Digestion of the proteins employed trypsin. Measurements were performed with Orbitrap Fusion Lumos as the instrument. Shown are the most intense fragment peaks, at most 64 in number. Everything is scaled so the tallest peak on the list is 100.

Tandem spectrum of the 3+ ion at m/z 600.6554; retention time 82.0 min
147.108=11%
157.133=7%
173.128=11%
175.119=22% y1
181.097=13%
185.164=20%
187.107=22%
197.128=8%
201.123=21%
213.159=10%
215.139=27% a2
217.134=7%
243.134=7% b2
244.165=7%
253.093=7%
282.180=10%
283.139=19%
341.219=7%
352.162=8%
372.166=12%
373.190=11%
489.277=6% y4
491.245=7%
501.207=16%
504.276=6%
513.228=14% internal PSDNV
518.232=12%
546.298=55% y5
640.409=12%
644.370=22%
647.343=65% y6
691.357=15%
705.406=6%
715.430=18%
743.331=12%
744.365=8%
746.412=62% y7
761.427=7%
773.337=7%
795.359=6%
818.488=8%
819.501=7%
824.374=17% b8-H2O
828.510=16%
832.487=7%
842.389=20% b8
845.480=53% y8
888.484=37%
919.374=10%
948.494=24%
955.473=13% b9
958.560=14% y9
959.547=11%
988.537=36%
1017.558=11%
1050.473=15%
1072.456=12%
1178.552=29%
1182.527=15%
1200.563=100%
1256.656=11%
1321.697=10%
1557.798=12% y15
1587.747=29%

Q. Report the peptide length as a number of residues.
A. Its length is 17 residues.

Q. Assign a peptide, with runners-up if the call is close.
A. EISPSDNVLVVTGSINR [almost certain, 99%]

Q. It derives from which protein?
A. Peptidase M12B domain-containing protein (g.35356, A0A1B6GBD3, Cuerna arida), residues 1160 to 1176 (other genes whose proteins hold it: 1).